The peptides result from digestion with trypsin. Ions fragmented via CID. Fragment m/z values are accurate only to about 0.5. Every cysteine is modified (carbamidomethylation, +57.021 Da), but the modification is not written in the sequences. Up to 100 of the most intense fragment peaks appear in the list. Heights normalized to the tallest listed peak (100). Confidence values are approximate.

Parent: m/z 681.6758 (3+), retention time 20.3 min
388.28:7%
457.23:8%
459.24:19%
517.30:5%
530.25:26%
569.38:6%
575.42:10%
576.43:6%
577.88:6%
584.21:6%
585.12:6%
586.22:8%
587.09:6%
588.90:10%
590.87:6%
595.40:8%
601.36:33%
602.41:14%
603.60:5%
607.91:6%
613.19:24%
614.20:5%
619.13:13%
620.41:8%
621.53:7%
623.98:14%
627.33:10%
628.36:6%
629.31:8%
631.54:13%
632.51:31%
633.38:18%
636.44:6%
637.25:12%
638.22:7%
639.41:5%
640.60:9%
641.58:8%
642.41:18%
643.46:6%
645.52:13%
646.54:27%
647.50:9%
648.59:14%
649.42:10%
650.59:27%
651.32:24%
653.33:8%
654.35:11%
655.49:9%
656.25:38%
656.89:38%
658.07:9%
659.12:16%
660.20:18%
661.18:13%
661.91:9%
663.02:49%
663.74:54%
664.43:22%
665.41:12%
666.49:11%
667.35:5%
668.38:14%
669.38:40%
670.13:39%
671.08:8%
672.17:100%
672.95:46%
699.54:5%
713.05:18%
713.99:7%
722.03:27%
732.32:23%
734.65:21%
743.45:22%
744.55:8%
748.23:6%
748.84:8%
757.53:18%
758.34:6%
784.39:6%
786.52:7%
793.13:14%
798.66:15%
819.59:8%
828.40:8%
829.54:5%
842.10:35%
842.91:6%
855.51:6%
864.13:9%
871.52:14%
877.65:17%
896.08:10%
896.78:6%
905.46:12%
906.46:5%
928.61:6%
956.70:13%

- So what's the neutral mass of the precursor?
  (m/z − 1.00728) × 3 = 2042.006 Da.

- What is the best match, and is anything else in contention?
  MGTASQRPGTGQQAAAAAAAAR
Assignment confidence: near certain, 99%
Could also be: none

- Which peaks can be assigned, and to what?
  388.28,y4
459.24,y5
530.25,y6
601.36,y7
602.41,y7 isotope
607.91,y14++
654.35,y8-H2O
656.25,y15++
672.17,y8
722.03,b15++
732.32,b7
734.65,y16++
743.45,y9
744.55,y9 isotope
757.53,b16++
793.13,b17++
798.66,y17++
828.40,b18++
842.10,y18++
864.13,b19++
871.52,y10
877.65,y19++
956.70,y21++

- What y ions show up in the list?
  y4, y5, y6, y7, y8, y9, y10, y14, y15, y16, y17, y18, y19 and y21.

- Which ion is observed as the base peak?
  m/z 672.17 is y8: the last 8 residues (AAAAAAAR), charge 1+.